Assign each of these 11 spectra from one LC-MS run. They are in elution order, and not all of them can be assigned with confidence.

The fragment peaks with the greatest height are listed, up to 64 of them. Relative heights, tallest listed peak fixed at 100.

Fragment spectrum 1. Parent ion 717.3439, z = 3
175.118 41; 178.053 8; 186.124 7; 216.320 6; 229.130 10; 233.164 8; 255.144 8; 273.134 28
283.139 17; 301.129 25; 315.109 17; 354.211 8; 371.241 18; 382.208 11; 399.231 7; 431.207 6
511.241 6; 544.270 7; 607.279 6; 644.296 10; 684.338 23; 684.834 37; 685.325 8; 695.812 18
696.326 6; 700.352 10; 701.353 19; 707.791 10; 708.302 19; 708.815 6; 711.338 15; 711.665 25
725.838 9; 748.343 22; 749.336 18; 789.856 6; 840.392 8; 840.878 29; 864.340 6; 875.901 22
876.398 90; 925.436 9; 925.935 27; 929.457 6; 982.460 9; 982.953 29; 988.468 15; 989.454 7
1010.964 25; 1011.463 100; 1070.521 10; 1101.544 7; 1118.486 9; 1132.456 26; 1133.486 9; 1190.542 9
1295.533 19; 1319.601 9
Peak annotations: {"175.118": "y1", "186.124": "b2", "283.139": "b3-NH3", "371.241": "a4", "382.208": "b4-NH3", "399.231": "b4", "700.352": "b7", "701.353": "b13++", "711.338": "p-H2O+++", "711.665": "p-NH3+++", "725.838": "y12++", "749.336": "y6", "840.878": "y14++", "864.340": "y7", "876.398": "y15++", "925.935": "y16++", "982.953": "y17++", "988.468": "b18++", "1011.463": "y18++", "1132.456": "y9-NH3"}
First choice: KGNVATEISTERDLGQ[Deamidated]C[Carbamidomethyl]DR - 90%
Modifications: deamidation on Q16 and carbamidomethylation on C17 | Neutral mass: 2149.010 Da

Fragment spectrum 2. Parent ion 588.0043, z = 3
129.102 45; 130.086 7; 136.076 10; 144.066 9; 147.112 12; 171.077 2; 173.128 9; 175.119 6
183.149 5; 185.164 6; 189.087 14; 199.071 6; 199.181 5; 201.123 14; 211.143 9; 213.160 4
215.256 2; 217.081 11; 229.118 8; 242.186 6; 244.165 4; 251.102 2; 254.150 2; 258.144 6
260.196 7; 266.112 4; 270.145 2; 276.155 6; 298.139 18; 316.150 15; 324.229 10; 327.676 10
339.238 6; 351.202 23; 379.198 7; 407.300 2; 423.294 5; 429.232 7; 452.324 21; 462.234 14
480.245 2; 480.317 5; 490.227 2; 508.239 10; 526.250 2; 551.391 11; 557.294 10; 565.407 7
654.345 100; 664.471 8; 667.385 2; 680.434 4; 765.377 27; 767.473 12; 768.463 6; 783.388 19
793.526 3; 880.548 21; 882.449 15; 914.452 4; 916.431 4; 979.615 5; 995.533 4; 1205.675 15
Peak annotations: {"129.102": "y1-H2O", "130.086": "y1-NH3", "147.112": "y1", "173.128": "int(TV-CO)", "183.149": "int(PL-CO)", "185.164": "int(VI-CO)", "189.087": "a2", "199.071": "b2-H2O", "201.123": "int(TV)", "211.143": "int(PL)", "213.160": "int(VI)", "217.081": "b2", "229.118": "int(VE)", "242.186": "int(IK)", "258.144": "y2-H2O", "266.112": "int(PE[Dehydrated]G)", "270.145": "y5-H2O++", "276.155": "y2", "298.139": "b3-H2O", "316.150": "b3", "324.229": "int(PLL)", "327.676": "y6++", "339.238": "int(IKP)", "379.198": "int(PE[Dehydrated]GL)", "423.294": "int(PLLV)", "429.232": "b4", "452.324": "int(IKPL)", "508.239": "int(PE[Dehydrated]GLE)", "557.294": "y5", "654.345": "y6", "667.385": "y12++", "765.377": "y7-H2O", "767.473": "b7", "783.388": "y7", "880.548": "b8", "882.449": "y8", "979.615": "b9", "995.533": "y9", "1205.675": "y11"}
First choice: DTVIKPLLVEPE[Dehydrated]GLEK - 80% / something else - 20%
Neutral mass: 1760.991 Da

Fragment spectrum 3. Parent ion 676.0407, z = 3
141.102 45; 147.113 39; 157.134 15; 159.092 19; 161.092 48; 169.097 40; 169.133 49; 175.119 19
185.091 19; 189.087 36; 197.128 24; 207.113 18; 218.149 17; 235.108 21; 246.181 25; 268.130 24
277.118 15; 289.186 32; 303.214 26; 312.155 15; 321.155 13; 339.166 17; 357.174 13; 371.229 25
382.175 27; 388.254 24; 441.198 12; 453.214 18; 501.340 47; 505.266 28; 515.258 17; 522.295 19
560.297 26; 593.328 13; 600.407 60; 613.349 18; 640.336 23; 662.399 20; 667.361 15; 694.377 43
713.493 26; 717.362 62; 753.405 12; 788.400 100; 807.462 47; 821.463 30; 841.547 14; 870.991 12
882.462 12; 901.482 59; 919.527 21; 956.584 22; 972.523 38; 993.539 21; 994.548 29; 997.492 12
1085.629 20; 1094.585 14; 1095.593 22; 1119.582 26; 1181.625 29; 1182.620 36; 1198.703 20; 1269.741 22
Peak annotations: {"147.113": "y1", "161.092": "a2", "189.087": "b2", "218.149": "y2", "268.130": "b3-H2O", "289.186": "y3", "312.155": "int(PVD)", "357.174": "int(DQL)", "371.229": "y4-NH3", "388.254": "y4", "441.198": "int(PVDE)", "501.340": "y5", "600.407": "y6", "613.349": "y17+++", "713.493": "y7", "821.463": "y15++", "841.547": "y8", "870.991": "y16++", "919.527": "y17++", "956.584": "y9", "1085.629": "y10", "1198.703": "y11", "1269.741": "y12"}
First choice: TSPVDEKALQ[Deamidated]DQLVLVAAK - 98%
Modifications: deamidation on Q10 | Neutral mass: 2025.100 Da

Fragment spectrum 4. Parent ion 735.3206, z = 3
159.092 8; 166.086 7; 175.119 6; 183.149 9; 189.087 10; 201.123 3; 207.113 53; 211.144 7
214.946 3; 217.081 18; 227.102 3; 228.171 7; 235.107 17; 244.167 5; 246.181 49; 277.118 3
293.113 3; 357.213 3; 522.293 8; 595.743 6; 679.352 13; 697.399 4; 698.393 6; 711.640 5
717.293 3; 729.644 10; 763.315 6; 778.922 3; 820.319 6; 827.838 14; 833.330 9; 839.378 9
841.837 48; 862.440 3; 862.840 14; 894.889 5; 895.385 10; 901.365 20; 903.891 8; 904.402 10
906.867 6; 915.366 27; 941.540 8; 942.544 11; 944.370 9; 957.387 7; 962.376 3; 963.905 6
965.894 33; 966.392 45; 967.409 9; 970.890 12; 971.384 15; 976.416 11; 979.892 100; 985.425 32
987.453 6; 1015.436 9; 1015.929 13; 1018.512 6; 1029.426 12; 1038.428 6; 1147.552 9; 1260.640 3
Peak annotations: nothing assigned
First choice: no reliable match
Neutral mass: 2202.940 Da

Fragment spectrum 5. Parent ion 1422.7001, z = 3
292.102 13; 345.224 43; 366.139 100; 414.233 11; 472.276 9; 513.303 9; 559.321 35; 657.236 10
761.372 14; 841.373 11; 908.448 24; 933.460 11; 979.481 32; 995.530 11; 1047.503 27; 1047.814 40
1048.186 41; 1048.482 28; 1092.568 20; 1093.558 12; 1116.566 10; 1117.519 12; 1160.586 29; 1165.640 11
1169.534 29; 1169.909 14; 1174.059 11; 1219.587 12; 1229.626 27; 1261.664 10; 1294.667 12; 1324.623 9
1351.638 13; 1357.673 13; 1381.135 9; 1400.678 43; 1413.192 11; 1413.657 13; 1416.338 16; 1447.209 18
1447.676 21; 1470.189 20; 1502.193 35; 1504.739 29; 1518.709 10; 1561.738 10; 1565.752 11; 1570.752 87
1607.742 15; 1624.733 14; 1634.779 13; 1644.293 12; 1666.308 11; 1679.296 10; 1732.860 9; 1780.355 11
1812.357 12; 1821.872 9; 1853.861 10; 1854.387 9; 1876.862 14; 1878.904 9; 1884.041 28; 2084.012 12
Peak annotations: {"345.224": "y3", "414.233": "b4", "513.303": "b5", "559.321": "y5", "761.372": "y7", "908.448": "y8", "933.460": "b9", "979.481": "y9", "1092.568": "y10", "1116.566": "b11-NH3", "1117.519": "y19++", "1174.059": "y20++", "1229.626": "y11", "1261.664": "b12", "1324.623": "b24++", "1351.638": "y36+++", "1357.673": "y12", "1381.135": "b25++", "1416.338": "p-H2O+++", "1504.739": "y13", "1518.709": "b27++", "1634.779": "b29-H2O++", "1679.296": "b30++", "1732.860": "y15", "1780.355": "y32-CH4SO++", "1812.357": "y32++", "1853.861": "b33++", "1876.862": "y33++"}
First choice: VLSNVESGFSLKPC[Carbamidomethyl]ALSEIGC[Carbamidomethyl]HM[Oxidation]N[Deamidated]IFQHLAFSDVDVAR with an M+1 precursor - 85% / something else - 15%
Modifications: carbamidomethylation on C14, carbamidomethylation on C21, oxidation on M23 and deamidation on N24 | Neutral mass: 4265.078 Da (M+1 peak)

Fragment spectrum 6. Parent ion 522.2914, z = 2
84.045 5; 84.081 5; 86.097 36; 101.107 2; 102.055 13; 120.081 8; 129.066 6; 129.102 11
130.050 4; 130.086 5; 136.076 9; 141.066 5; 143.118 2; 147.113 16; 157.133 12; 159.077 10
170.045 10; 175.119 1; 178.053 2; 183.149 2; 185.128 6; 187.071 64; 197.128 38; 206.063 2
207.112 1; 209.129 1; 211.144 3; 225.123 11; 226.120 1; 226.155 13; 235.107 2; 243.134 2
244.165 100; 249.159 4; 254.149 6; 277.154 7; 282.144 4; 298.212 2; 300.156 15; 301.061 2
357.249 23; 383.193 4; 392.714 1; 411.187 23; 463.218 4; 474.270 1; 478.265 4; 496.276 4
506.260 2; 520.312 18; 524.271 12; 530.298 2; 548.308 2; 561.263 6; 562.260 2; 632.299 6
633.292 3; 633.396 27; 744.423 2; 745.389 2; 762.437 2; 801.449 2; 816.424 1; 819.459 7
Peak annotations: {"84.045": "a1", "84.081": "immonium K-NH3", "86.097": "immonium L/I", "101.107": "immonium K", "102.055": "immonium E", "129.102": "y1-H2O", "130.086": "y1-NH3", "136.076": "immonium Y", "147.113": "y1", "159.077": "int(GE-CO)", "183.149": "int(LP-CO)", "187.071": "int(GE)", "197.128": "a2", "207.112": "b2-H2O", "211.144": "int(LP)", "225.123": "b2", "226.155": "y2-H2O", "243.134": "int(EL)", "244.165": "y2", "249.159": "int(LY-CO)", "254.149": "a3", "277.154": "int(LY)", "282.144": "b3", "300.156": "int(IGE)", "357.249": "y3", "383.193": "a4", "411.187": "b4", "463.218": "int(GELY)", "496.276": "a5", "506.260": "b5-H2O", "520.312": "y4", "524.271": "b5", "633.396": "y5", "744.423": "y6-H2O", "762.437": "y6", "801.449": "y7-H2O", "819.459": "y7"}
First choice: E[Dehydrated]IGELYLPK - 80% / EIGE[Dehydrated]LYLPK - 5% / something else - 15%
The doubt is over which residue is modified.
Neutral mass: 1042.568 Da

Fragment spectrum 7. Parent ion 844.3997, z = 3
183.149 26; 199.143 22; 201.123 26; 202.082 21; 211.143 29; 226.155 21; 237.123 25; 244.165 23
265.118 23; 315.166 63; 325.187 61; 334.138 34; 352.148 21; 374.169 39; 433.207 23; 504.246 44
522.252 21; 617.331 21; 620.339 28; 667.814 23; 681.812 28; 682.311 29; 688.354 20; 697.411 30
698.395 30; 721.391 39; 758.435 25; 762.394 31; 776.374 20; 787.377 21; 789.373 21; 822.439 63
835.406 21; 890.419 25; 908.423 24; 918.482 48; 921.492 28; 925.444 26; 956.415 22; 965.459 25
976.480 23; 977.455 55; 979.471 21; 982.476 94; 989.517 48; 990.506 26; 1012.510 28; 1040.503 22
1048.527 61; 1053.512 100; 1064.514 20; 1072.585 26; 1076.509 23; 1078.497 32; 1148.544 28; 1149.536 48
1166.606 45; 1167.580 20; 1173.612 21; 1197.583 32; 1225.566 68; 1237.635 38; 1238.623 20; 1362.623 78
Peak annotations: {"202.082": "b2", "315.166": "b3", "789.373": "y7", "890.419": "y8", "977.455": "y9", "1149.536": "y11"}
First choice: NSLFFSAQ[Deamidated]PFEITASTNN[Deamidated]EGNLK - 30% / NSLFFSAQ[Deamidated]PFEITASTN[Deamidated]NEGNLK - 20% / NSLFFSAQ[Deamidated]PFEITASTNNEGN[Deamidated]LK - 15% / NSLFFSAQPFEITASTNN[Deamidated]EGNLK with an M+1 precursor - 10% / something else - 25%
Neutral mass: 2530.177 Da

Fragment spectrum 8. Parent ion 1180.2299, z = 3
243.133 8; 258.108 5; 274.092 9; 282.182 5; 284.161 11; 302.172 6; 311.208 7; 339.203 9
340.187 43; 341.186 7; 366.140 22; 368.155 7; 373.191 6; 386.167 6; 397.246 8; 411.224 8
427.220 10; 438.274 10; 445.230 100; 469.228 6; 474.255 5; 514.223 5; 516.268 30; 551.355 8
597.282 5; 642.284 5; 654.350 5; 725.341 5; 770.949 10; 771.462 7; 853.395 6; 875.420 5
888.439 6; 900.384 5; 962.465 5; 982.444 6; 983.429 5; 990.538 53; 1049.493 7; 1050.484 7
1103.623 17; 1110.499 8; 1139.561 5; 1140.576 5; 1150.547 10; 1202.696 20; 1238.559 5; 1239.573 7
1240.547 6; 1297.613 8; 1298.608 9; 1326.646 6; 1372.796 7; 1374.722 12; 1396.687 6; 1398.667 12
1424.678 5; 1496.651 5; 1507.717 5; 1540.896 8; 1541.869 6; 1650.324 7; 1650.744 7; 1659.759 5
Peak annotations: {"282.182": "int(LAP)", "284.161": "b3-H2O", "302.172": "b3", "340.187": "int(LPE)", "373.191": "int(QML)", "386.167": "int(QQ[Deamidated]Q)", "397.246": "b4-H2O", "411.224": "int(APLE)", "427.220": "y4-H2O", "445.230": "y4", "469.228": "int(PELE)", "514.223": "int(QEQQ)", "516.268": "y5", "888.439": "y8", "1140.576": "b10", "1507.717": "b13-H2O"}
First choice: TLSLPELEQQ[Deamidated]QEQQQEQQQEQVQMLAPLES - 15% / TLSLPELEQ[Deamidated]QQEQQQEQQQEQVQMLAPLES - 10% / TLSLPELEQQQEQ[Deamidated]QQEQQQEQVQMLAPLES - 5% / something else - 70%
The doubt is over which residue is modified.
Neutral mass: 3537.668 Da

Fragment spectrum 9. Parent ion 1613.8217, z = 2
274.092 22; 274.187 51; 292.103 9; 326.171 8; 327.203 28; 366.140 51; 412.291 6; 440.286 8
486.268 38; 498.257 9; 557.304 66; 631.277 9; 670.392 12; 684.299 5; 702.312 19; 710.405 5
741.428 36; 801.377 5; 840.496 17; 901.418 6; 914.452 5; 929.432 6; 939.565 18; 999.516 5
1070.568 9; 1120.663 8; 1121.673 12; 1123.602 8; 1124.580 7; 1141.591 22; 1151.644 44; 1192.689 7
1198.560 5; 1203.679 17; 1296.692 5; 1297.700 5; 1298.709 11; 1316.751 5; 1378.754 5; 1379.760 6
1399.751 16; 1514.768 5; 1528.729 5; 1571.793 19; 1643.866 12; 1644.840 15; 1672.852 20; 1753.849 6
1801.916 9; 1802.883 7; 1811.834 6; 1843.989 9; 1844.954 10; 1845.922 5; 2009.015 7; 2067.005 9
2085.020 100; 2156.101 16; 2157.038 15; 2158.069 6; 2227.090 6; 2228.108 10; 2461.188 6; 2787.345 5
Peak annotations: {"274.187": "y2", "326.171": "int(PLD)", "327.203": "b3", "412.291": "a4", "440.286": "b4", "486.268": "y4", "557.304": "y5", "631.277": "int(PLDSM[Oxidation]A)", "670.392": "y6", "741.428": "y7", "840.496": "y8", "939.565": "y9", "999.516": "b9", "1070.568": "b10", "1123.602": "b11-H2O", "1124.580": "b11-NH3", "1141.591": "b11", "1151.644": "y11", "1298.709": "y12", "1399.751": "y13", "1514.768": "y14", "1571.793": "y15", "1672.852": "y16", "1801.916": "y17", "2067.005": "y19-H2O", "2085.020": "y19", "2156.101": "y20", "2227.090": "y21", "2228.108": "y21 M+1", "2461.188": "y23"}
First choice: VINLPLDSM[Oxidation]AAPWETGDTFPDVVAIAPDVR with an M+1 precursor - 98%
Modifications: oxidation on M9 | Neutral mass: 3225.629 Da (M+1 peak)

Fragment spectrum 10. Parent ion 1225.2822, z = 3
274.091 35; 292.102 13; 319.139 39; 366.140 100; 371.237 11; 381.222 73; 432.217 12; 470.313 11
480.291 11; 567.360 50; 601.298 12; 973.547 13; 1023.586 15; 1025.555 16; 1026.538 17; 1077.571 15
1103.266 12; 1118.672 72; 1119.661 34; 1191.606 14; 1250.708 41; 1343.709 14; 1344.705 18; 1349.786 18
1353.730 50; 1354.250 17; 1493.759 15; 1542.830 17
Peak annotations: {"319.139": "b3", "381.222": "y3", "432.217": "b4", "480.291": "y4", "1023.586": "y9", "1118.672": "y10-H2O", "1119.661": "y10-NH3", "1250.708": "y12", "1349.786": "y13"}
First choice: GNFLAANDQELDC[Carbamidomethyl]DILQ[Deamidated]LEYVGGISMLIVVPHK with an M+1 precursor - 30% / GNFLAANDQ[Deamidated]ELDC[Carbamidomethyl]DILQLEYVGGISMLIVVPHK with an M+1 precursor - 30% / something else - 40%
Neutral mass: 3672.825 Da (M+1 peak)

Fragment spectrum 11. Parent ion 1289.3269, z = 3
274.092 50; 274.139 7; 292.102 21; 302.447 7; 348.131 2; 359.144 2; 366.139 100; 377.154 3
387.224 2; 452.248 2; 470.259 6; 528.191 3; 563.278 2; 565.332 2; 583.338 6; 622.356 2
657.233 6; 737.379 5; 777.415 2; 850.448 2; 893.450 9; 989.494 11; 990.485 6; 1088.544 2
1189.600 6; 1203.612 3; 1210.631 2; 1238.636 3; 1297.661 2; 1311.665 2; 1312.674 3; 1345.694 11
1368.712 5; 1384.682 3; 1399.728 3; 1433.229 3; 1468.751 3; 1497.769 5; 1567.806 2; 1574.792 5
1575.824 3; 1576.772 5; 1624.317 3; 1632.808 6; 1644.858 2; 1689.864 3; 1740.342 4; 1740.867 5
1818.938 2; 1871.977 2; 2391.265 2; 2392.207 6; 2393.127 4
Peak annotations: {"274.139": "b3", "387.224": "b4", "470.259": "b5-H2O", "583.338": "b6-H2O", "622.356": "y5", "737.379": "y6", "1210.631": "y11", "1238.636": "y23++", "1297.661": "y12", "1368.712": "y25++", "1384.682": "y13", "1433.229": "y26++", "1468.751": "y27++", "1497.769": "y14", "1567.806": "y29-NH3++", "1624.317": "y30-H2O++", "1689.864": "y31++", "1818.938": "y17"}
First choice: SSVITLNTNAELFNQ[Deamidated]SDIVAHLLSSSSSVIDALQYK - 45% / SSVITLNTNAELFN[Deamidated]QSDIVAHLLSSSSSVIDALQYK - 40% / something else - 15%
The doubt is over which residue is modified.
Neutral mass: 3864.959 Da

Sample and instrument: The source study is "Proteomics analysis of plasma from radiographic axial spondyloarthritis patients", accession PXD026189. Sample: Homo sapiens. Plasma proteomics of biologic-naive axial spondyloarthritis patients before and during treatment with the TNF inhibitor adalimumab, sampled at baseline, day 3-5, week 2 and week 14. Patients were classified as responders or non-responders by ASAS20 at week 14 to find markers of treatment effect and response. Recorded for this sample: material: depleted plasma; treatment: adalimumab; clinical group: axial spondyloarthritis, non-responder. Proteins were subjected to digestion with trypsin. Note that the instrument was Q Exactive HF.